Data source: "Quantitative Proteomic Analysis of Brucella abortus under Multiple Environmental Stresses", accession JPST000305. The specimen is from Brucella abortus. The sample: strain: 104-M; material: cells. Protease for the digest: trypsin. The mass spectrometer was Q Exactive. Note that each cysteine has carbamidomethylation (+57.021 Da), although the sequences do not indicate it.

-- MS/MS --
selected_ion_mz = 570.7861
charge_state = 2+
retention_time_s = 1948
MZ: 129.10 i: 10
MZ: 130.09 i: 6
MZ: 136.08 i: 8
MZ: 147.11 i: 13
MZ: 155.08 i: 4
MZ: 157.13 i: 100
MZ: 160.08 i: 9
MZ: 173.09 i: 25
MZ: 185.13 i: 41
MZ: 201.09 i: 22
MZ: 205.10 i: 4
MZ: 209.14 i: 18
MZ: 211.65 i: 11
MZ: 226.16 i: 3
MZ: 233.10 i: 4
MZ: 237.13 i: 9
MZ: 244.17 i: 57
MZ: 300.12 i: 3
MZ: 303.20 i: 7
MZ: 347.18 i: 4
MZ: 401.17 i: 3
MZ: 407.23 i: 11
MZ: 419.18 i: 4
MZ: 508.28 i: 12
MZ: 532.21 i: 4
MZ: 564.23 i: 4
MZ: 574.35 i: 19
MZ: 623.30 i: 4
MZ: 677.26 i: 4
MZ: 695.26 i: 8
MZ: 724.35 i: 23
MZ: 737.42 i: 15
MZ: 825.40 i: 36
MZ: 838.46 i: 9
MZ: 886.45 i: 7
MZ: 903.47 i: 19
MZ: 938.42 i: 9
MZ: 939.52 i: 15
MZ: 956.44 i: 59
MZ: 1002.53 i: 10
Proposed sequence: AIMTTDTYPK (0.99)
Share of listed intensity explained: 57%
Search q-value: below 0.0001
Protein's organism: Brucella abortus
Observed mass: 1139.558 Da
Peak labels:
y1-H2O 129.10
y1-NH3 130.09
immonium Y 136.08
y1 147.11
a2 157.13
int MT-CO 205.10
y2-H2O 226.16
int MT 233.10
y2 244.17
y3 407.23
int TTDT 419.18
y4 508.28
y5 623.30
y6 724.35
y7 825.40
y8-H2O 938.42
y8 956.44